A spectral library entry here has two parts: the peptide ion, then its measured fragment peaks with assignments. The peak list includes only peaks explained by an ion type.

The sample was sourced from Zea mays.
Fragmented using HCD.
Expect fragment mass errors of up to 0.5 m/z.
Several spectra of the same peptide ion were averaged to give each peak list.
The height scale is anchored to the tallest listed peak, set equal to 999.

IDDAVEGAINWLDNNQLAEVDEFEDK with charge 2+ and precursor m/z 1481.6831
147.09 178 y1
229.18 200 b2
245.12 164 y2-NH3
262.29 417 y2
344.22 333 b3
373.20 415 y3-H2O
391.28 263 y3
415.22 557 b4
486.37 237 a5
514.33 264 b5
538.35 699 y4
539.38 261 y4 isotope
649.33 205 y5-H2O
667.35 643 y5
668.36 252 y5 isotope
672.38 176 a7
753.42 236 b8-H2O
771.44 623 b8
772.46 197 b8 isotope
782.42 999 y6
783.41 360 y6 isotope
881.44 830 y7
882.51 321 y7 isotope
884.49 222 b9
998.64 162 b10
1010.48 921 y8
1011.54 387 y8 isotope
1081.52 986 y9
1082.57 502 y9 isotope
1184.67 206 b11
1185.64 166 b11 isotope
1194.63 452 y10
1195.61 308 y10 isotope
1436.80 201 y12
1437.78 183 y12 isotope
1550.80 191 y13
1551.73 225 y13 isotope
1665.80 324 y14
1666.92 292 y14 isotope
1778.97 238 y15
1779.90 263 y15 isotope
Certainty: 99%

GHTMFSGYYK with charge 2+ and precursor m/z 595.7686
129.12 242 y1-H2O
136.04 566 immonium Y
147.10 250 y1
167.07 300 a2
178.05 294 b2-NH3
195.09 999 b2
278.09 139 b3-H2O
292.17 53 y2-H2O
296.14 222 b3
310.22 272 y2
409.22 44 b4-H2O
427.23 67 b4
473.26 66 y3
530.30 111 y4
558.48 166 y9-H2O 2+
567.38 55 y9 2+
586.69 205 precursor-H2O 2+
617.34 177 y5
618.28 57 y5 isotope
700.38 80 b7-H2O
718.40 59 b7
764.41 188 y6
765.37 60 y6 isotope
863.42 105 b8-H2O
881.38 58 b8
895.45 246 y7
896.44 85 y7 isotope
978.49 90 y8-H2O
996.48 415 y8
997.47 142 y8 isotope
Certainty: 99%